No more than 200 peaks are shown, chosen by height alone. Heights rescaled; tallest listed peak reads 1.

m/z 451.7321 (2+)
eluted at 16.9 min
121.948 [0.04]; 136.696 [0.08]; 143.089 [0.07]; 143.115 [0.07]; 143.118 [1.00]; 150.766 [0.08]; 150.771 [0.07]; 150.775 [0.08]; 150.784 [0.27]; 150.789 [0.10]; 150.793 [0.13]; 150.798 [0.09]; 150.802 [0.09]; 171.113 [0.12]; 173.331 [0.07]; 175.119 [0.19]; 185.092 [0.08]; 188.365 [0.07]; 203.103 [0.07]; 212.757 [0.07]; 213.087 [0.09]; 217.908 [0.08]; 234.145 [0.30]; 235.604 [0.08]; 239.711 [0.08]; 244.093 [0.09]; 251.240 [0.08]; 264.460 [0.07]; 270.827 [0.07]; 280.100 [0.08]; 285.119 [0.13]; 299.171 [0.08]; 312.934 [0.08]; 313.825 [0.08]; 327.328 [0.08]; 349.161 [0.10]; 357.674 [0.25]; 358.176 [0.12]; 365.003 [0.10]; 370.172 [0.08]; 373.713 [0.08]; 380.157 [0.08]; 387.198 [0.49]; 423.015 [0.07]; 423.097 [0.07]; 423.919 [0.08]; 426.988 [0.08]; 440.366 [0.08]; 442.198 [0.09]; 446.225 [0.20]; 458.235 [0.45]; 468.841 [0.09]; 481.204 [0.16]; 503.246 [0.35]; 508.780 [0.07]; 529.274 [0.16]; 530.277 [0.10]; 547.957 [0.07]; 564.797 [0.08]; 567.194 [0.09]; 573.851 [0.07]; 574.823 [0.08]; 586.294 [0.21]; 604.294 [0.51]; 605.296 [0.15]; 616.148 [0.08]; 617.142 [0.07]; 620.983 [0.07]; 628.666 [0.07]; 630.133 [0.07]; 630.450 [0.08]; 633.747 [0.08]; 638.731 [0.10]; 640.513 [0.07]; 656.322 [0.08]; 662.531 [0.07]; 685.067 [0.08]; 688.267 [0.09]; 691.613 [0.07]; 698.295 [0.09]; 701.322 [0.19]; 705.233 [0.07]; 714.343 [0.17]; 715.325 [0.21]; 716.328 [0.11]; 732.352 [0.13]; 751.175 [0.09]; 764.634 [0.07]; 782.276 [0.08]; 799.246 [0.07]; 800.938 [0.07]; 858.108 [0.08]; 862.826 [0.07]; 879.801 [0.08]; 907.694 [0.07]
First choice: GIQTGPDSK
How sure: high
Elemental formula: C37H63N11O15
Theoretical neutral mass: 901.4505 Da
Precursor error: -1.0 ppm
Share of listed intensity explained: 32%
Backbone bonds with an ion: 5 of 8
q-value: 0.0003
Observed mass: 901.450 Da
Fragment assignments: 143.118 a2, 171.113 b2, 234.145 y2, 299.171 b3, 357.674 y7-H2O++, 358.176 y7-H2O++ isotope, 446.225 y4, 503.246 y5, 604.294 y6, 605.296 y6 isotope, 714.343 y7-H2O, 715.325 y7-NH3, 716.328 y7-NH3 isotope, 732.352 y7

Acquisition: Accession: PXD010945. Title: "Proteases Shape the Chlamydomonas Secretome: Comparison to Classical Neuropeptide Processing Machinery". Organism(s): Chlamydomonas reinhardtii. Conditions of this sample: material: soluble secretome of mating gametes; extract: SDS-PAGE gel slice, tryptic digest. Protease used: trypsin. These spectra were measured on Orbitrap Fusion.